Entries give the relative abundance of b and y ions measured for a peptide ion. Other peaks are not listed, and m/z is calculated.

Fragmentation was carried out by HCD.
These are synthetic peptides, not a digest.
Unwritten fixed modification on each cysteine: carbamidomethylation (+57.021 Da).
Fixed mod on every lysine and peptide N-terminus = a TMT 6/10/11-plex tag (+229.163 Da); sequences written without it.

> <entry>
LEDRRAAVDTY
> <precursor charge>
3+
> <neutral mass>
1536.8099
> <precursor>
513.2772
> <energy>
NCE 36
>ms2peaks
182.081,"6568"[y1] 283.129,"1714"[y2] 343.254,"1999"[b1] 372.216,"571"[b4++] 450.267,"571"[b5++] 472.297,"5997"[b2] 476.254,"3713"[y8++] 521.304,"1143"[b7++] 533.767,"2571"[y9++] 570.838,"1999"[b8++]
587.324,"9999"[b3] 628.351,"5997"[b9++] 678.875,"571"[b10++] 795.400,"286"[y7]

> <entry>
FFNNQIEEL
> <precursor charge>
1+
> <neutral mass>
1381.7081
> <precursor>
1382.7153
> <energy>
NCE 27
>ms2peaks
377.239,"2199"[b1] 524.307,"2700"[b2] 638.350,"3000"[b3] 752.393,"3601"[b4] 880.451,"9599"[b5] 993.536,"9999"[b6] 1006.484,"400"[y8] 1122.578,"7402"[b7] 1251.621,"8998"[b8]

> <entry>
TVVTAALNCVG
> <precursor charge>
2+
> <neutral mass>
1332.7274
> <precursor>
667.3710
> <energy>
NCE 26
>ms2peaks
175.108,"400"[y2] 335.138,"900"[y3] 430.286,"200"[b2] 449.181,"400"[y4] 529.355,"1000"[b3] 562.265,"100"[y5] 630.402,"1000"[b4] 633.302,"100"[y6] 701.440,"2700"[b5] 772.477,"9999"[b6]
885.561,"5497"[b7] 999.604,"3401"[b8] 1159.634,"800"[b9]

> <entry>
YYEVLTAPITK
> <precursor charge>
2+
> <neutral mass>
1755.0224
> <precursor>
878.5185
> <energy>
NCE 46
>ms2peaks
376.276,"2500"[y1] 393.234,"6401"[b1] 477.323,"2900"[y2] 556.297,"3501"[b2] 590.407,"400"[y3] 685.339,"9999"[b3] 687.460,"1999"[y4] 758.497,"600"[y5] 784.408,"3501"[b4] 859.545,"300"[y6]
897.492,"1200"[b5] 998.540,"400"[b6]

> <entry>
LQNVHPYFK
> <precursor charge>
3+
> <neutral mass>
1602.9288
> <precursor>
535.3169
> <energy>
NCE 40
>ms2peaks
343.254,"1700"[b1] 376.276,"3701"[y1] 392.234,"1200"[y4++] 411.245,"900"[b5++] 459.772,"200"[b6++] 460.763,"200"[y5++] 471.313,"2900"[b2] 523.344,"7299"[y2] 585.356,"9999"[b3] 684.424,"6298"[b4]
686.407,"4199"[y3] 783.460,"5497"[y4] 821.483,"1000"[b5]

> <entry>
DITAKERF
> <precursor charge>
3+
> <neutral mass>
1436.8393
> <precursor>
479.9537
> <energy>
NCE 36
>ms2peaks
166.086,"1875"[y1] 322.187,"3125"[y2] 345.197,"6874"[b1] 440.266,"625"[y5++] 458.281,"4375"[b2] 490.790,"1250"[y6++] 494.316,"8749"[b5++] 547.332,"8749"[y7++] 558.837,"9999"[b6++] 559.329,"8749"[b3]
630.366,"1250"[b4] 980.573,"1250"[y6]

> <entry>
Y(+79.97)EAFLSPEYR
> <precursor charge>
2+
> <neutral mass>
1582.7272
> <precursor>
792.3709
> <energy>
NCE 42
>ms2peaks
175.119,"6401"[y1] 338.182,"9999"[y2] 467.225,"300"[y3] 473.200,"3000"[b1] 564.278,"3200"[y4] 602.242,"5097"[b2] 651.310,"1899"[y5] 673.280,"6699"[b3] 764.394,"1100"[y6] 820.348,"6201"[b4]
911.462,"900"[y7] 933.432,"1400"[b5] 982.499,"1899"[y8] 1020.464,"300"[b6] 1111.542,"800"[y9]

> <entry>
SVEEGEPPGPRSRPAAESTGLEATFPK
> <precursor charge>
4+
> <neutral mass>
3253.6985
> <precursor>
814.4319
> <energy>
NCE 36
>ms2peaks
237.168,"732"[y2++] 317.202,"732"[b1] 376.276,"1463"[y1] 416.271,"244"[b2] 473.328,"6830"[y2] 545.313,"732"[b3] 620.397,"1463"[y3] 659.339,"732"[b17+++] 674.356,"975"[b4] 721.445,"1219"[y4]
731.377,"975"[b5] 741.040,"488"[b20+++] 778.734,"732"[b21+++] 792.482,"1219"[y5] 799.103,"9999"[y21+++] 804.421,"488"[b13++] 821.749,"1219"[b22+++] 845.428,"732"[b23+++] 860.420,"7319"[b6] 861.124,"244"[y23+++]
879.110,"732"[b24+++] 921.524,"732"[y6] 928.133,"732"[b25+++] 1279.710,"244"[y10]

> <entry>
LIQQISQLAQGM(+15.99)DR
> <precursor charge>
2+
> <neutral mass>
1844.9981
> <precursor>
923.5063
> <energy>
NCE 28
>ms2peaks
175.119,"8900"[y1] 290.146,"1000"[y2] 343.254,"9999"[b1] 437.181,"200"[y3] 456.338,"9198"[b2] 494.203,"1999"[y4] 584.397,"4799"[b3] 622.261,"1300"[y5] 693.298,"1600"[y6] 712.456,"4099"[b4]
752.383,"300"[y13++] 806.383,"1100"[y7] 825.540,"4399"[b5] 912.572,"1300"[b6] 934.441,"700"[y8] 1021.473,"2700"[y9] 1040.630,"1400"[b7] 1134.557,"900"[y10] 1153.714,"1400"[b8] 1224.751,"1300"[b9]
1262.616,"900"[y11] 1352.810,"800"[b10] 1390.674,"1200"[y12] 1503.758,"800"[y13] 1671.894,"300"[b13]

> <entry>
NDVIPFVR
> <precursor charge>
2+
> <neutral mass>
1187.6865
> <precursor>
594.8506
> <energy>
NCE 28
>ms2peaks
175.119,"9999"[y1] 274.187,"400"[y2] 344.213,"1800"[b1] 459.240,"9301"[b2] 518.309,"2700"[y4] 558.308,"3601"[b3] 671.393,"9999"[b4] 730.461,"5698"[y6] 768.445,"300"[b5] 845.488,"700"[y7]
915.514,"2300"[b6] 1014.582,"2199"[b7]

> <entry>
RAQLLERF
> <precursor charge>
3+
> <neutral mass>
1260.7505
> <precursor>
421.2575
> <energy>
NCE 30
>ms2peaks
166.086,"5800"[y1] 282.661,"900"[y4++] 293.187,"1400"[b3++] 322.187,"2900"[y2] 349.729,"1400"[b4++] 406.271,"3300"[b5++] 451.230,"5698"[y3] 457.308,"4899"[b2] 470.793,"9999"[b6++] 564.314,"8598"[y4]
677.398,"2500"[y5] 805.457,"1000"[y6]

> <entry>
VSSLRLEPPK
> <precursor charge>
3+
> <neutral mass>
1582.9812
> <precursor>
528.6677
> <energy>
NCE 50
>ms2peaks
237.168,"800"[y2++] 285.694,"400"[y3++] 329.239,"3899"[b1] 376.276,"8500"[y1] 386.748,"2600"[b5++] 416.271,"4899"[b2] 473.328,"9999"[y2] 503.303,"7997"[b3] 507.811,"600"[b7++] 570.381,"3701"[y3]
616.387,"3000"[b4] 772.488,"300"[b5] 1014.615,"100"[b7] 1255.757,"200"[y9]

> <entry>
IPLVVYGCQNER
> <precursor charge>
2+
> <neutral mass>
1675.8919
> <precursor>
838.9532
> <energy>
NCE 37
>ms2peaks
175.119,"2099"[y1] 304.162,"200"[y2] 343.254,"7099"[b1] 418.204,"100"[y3] 440.307,"300"[b2] 546.263,"300"[y4] 553.391,"800"[b3] 652.460,"1000"[b4] 706.294,"200"[y5] 751.528,"800"[b5]
763.315,"900"[y6] 914.591,"200"[b6] 926.378,"1600"[y7] 971.613,"300"[b7] 1025.447,"1700"[y8] 1124.515,"1000"[y9] 1237.599,"600"[y10] 1334.652,"9999"[y11]

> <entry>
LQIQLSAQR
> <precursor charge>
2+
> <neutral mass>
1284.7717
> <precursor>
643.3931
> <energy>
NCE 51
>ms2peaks
175.119,"4299"[y1] 303.178,"500"[y2] 343.254,"4899"[b1] 374.215,"500"[y3] 461.247,"600"[y4] 471.313,"9999"[b2] 574.331,"300"[y5] 584.397,"2500"[b3] 702.389,"200"[y6] 712.456,"2099"[b4]
815.473,"200"[y7] 825.540,"200"[b5] 943.532,"100"[y8]